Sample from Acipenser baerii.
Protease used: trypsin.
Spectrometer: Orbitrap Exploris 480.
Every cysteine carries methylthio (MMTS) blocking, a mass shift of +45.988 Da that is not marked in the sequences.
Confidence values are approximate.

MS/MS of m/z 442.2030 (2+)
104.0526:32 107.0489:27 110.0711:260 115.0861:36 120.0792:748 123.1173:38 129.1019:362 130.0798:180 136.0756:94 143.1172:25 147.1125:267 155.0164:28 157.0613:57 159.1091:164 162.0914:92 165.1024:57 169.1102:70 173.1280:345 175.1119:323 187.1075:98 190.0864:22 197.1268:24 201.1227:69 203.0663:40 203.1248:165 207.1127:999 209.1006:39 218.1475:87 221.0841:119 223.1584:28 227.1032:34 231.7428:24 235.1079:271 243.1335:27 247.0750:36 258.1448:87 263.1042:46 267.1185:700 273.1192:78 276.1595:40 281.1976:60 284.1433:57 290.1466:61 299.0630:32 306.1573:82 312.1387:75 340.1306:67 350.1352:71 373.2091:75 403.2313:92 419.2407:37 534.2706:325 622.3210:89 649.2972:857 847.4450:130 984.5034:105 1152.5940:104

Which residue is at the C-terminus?
Arginine, R.

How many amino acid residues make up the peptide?
The peptide has 7 residues.

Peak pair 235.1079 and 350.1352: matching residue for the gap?
The match is aspartate (D): gap 115.0273, residue mass 115.0269.

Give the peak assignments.
imm M 104.0526; imm F 120.0792; a2 207.1127; b2 235.1079; DM internal 247.0750; FD internal 263.1042; y2-NH3 273.1192; y2 290.1466; b3 350.1352; y3 403.2313; y4 534.2706; y5 649.2972

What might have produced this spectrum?
SFDMIDR
Est. probability: 85%

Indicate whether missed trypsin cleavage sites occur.
Zero.

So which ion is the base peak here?
That's a2 at m/z 207.1127, in other words the first 2 residues (SF), charge 1+, minus CO.

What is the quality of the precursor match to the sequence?
Taking 442.2026 as the calculated m/z, the error equals +1.0 ppm.